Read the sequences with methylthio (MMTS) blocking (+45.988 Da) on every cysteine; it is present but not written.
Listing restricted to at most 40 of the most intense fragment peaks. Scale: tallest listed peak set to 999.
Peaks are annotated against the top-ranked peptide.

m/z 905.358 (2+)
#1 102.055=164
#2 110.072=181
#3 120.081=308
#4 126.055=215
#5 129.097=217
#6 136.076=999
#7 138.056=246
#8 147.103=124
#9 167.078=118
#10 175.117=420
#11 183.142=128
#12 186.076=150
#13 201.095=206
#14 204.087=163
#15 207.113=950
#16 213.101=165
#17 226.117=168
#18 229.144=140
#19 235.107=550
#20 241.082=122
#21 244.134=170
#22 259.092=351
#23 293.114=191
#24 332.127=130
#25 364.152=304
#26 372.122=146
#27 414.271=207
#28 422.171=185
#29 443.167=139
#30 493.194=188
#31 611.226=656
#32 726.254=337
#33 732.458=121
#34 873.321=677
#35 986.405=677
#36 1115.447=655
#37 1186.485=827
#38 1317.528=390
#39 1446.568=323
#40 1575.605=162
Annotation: y1 (175.117) | y5 (611.226) | y6 (726.254) | y7 (873.321) | y8 (986.405) | y9 (1115.447) | y10 (1186.485) | y11 (1317.528) | y12 (1446.568) | y13 (1575.605) | b2 (235.107) | b3 (364.152) | b4 (493.194) | a2 (207.113) | internal EE-H2O (241.082) | internal EE (259.092) | internal YE (293.114) | internal EMA (332.127) | imm(E) (102.055) | imm(F) (120.081) | imm(Y) (136.076)
Suggested sequence: AYEEMAELFDSCAER (confidence 0.99)
Mods: only the fixed ones; Elemental formula: C75H112N18O28S3; Calculated monoisotopic mass: 1808.7056 Da; Cleavages seen: 10 of 14; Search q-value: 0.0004; Taxon: Campylobacter jejuni; Order not fixed by the main ion series: A1-Y2, S11-E14

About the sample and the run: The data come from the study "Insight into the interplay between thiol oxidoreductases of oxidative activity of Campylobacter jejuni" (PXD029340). The biological material was derived from Campylobacter jejuni subsp. jejuni 81116. The study characterises the oxidative Dsb disulfide-bond system of Campylobacter jejuni, combining structural and biochemical work on two monomeric DsbA proteins. Comparative proteomics of periplasmic extracts compared wild-type cells with a double mutant lacking DsbA1 and C8J_1298, with three biological replicates each, to identify Dsb substrates. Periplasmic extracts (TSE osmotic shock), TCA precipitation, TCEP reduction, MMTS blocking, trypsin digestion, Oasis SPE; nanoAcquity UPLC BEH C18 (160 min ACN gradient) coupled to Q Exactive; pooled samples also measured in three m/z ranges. Experimental condition: strain: 81116; genome: CP000814; material: cells; extract: periplasmic proteins (osmotic shock, TCA precipitation); medium: BHI with 5% fetal bovine serum; time: 16-18 h; setting: microaerobic, 37 °C. Protein cleavage by trypsin. Mass spectrometer used: Q Exactive.